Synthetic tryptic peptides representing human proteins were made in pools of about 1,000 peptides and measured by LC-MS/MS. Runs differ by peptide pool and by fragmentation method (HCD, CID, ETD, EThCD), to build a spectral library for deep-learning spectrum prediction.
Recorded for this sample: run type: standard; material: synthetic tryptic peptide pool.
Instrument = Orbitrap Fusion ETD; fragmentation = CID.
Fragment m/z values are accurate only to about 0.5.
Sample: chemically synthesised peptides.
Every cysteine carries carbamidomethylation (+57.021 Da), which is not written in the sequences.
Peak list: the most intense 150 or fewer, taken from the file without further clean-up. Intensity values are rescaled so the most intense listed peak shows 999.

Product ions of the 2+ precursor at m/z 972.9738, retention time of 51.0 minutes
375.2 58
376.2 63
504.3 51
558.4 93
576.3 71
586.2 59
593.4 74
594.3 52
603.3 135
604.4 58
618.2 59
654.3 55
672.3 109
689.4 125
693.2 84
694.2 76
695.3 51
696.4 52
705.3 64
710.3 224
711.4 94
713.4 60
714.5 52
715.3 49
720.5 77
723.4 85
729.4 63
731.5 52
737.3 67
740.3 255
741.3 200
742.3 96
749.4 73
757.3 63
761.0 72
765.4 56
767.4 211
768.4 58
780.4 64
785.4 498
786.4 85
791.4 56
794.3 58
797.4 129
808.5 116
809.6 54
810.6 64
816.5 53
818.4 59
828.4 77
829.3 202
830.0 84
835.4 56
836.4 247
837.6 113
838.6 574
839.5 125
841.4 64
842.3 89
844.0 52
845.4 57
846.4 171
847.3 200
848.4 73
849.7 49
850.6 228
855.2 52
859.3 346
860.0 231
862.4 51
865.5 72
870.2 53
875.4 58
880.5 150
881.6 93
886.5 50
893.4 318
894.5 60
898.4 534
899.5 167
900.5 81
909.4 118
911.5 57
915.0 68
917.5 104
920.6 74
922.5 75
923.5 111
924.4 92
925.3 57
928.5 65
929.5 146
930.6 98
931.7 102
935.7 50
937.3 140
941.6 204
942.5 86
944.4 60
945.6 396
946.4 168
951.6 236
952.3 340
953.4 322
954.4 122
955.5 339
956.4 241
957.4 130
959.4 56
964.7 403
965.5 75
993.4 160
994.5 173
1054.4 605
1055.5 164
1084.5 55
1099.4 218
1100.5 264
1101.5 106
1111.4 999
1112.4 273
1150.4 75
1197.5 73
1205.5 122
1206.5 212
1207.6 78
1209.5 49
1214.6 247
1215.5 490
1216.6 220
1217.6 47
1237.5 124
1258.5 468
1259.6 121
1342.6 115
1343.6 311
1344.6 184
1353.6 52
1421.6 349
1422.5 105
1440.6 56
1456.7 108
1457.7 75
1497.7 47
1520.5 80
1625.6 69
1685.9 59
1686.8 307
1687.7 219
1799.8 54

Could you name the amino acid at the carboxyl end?
Lysine, K.

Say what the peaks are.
[(375.2, "y3"), (593.4, "y5"), (740.3, "y6"), (855.2, "y7"), (952.3, "y8"), (1099.4, "y9"), (1214.6, "y10"), (1342.6, "y11"), (785.4, "y13(2+)"), (859.3, "y14(2+)"), (923.5, "y15(2+)"), (376.2, "b3"), (603.3, "b5"), (731.5, "b6"), (846.4, "b7"), (993.4, "b8"), (1205.5, "b10"), (1685.9, "b14"), (576.3, "y5-17"), (723.4, "y6-17"), (1197.5, "y10-17"), (586.2, "b5-17"), (713.4, "b6-18"), (828.4, "b7-18"), (829.3, "b7-17"), (1421.6, "b12-18"), (818.4, "a7"), (604.4, "b5 isotope"), (1422.5, "b12-18 isotope")]

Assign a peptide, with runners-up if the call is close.
1. VEFNLKDFPDFSMDLK (prob. 99%)

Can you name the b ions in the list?
b3, b5, b6, b7, b8, b10 and b14.

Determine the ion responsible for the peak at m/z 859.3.
m/z 859.3 = y14(2+); the last 14 residues (FNLKDFPDFSMDLK), charge 2+.

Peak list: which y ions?
y3, y5, y6, y7, y8, y9, y10, y11, y13, y14 and y15.